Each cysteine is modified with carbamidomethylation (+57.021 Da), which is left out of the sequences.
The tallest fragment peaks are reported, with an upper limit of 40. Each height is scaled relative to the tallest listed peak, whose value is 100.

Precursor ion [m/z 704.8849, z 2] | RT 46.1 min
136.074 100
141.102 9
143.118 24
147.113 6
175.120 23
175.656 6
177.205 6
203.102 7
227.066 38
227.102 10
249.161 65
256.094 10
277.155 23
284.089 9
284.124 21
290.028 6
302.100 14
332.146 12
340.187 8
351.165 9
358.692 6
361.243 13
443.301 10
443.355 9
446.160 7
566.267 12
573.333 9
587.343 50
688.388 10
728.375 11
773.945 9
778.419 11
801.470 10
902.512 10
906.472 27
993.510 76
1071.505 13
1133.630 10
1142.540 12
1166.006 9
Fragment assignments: 136.07 = Imm-Y, 147.11 = y1+, 249.16 = a2+, 277.16 = b2+, 332.15 = internal-TET, 340.19 = internal-PEL, 361.24 = y3+, 587.34 = y5+, 688.39 = y6+, 801.47 = y7+, 902.51 = y8+
Interpretation: IYTETITPELTK
How sure: 99%
PTMs: none
Theoretical neutral mass: 1407.7497 Da
Mass error: +3.9 ppm
Share of listed intensity explained: 42%
Bonds covered: 7 of 11
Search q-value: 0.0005
Source protein: Large ribosomal subunit protein uL5 (rplE, A0AA87TFT1)
Location: 11-22
Observed mass: 1407.755 Da

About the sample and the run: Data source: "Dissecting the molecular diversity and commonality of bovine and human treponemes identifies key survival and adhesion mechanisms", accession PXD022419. Sample conditions: material: cell pellet. Digest: trypsin. The mass spectrometer was Q Exactive.